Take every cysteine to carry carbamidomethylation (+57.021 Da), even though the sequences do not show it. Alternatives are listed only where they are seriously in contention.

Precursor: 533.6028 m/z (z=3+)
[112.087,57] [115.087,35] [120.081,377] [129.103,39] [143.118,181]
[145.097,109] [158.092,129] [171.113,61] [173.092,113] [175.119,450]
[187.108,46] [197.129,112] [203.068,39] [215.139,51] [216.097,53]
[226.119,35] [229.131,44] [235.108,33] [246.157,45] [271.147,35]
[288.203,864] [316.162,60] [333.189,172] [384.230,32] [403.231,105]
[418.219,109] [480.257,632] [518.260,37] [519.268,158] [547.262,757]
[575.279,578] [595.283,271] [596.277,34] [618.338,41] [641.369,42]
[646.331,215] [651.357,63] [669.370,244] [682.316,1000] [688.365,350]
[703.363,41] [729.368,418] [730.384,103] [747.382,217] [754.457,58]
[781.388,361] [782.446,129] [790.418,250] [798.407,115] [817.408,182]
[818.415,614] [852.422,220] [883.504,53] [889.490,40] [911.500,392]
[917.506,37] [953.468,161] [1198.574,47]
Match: RFNEVTAVSDFSAR
Estimated probability: 99%
Molecular formula: C69H107N21O23
Precursor mass error: +1.1 ppm
Matched intensity: 63%
Bonds covered: 11 of 13
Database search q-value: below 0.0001
Measured neutral mass: 1597.787 Da
Residues whose order the peaks leave open: R1-N3
Peak labels:
y1: 175.12
y2: 246.16
y3: 333.19
y4: 480.26
y5: 595.28
y6: 682.32
y7: 781.39
y8: 852.42
y9: 953.47
b3: 418.22
b4: 547.26
b5: 646.33
b6: 747.38
b7: 818.42
y1-17: 158.09
y2-17: 229.13
y3-17: 316.16
y10-17(2+): 518.26
b6-18: 729.37
a4: 519.27
a5: 618.34
a7: 790.42
int. TA-28: 145.10
int. TA: 173.09
int. VS: 187.11
int. SD: 203.07
int. FS: 235.11
immonium R-17: 112.09
immonium F: 120.08
Another precursor seems to contribute: IGGRPSTLELGDDLR (3+), giving b2 171.11, y2 288.20, y3 403.23, y5 575.28, b7 669.37, y6 688.37, y7 817.41, b9 911.50

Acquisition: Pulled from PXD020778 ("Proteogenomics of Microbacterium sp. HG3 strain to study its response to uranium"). Species sampled: Microbacterium sp. Recorded for this sample: strain: HG3. The digest was prepared with trypsin. The instrument used was Q Exactive HF.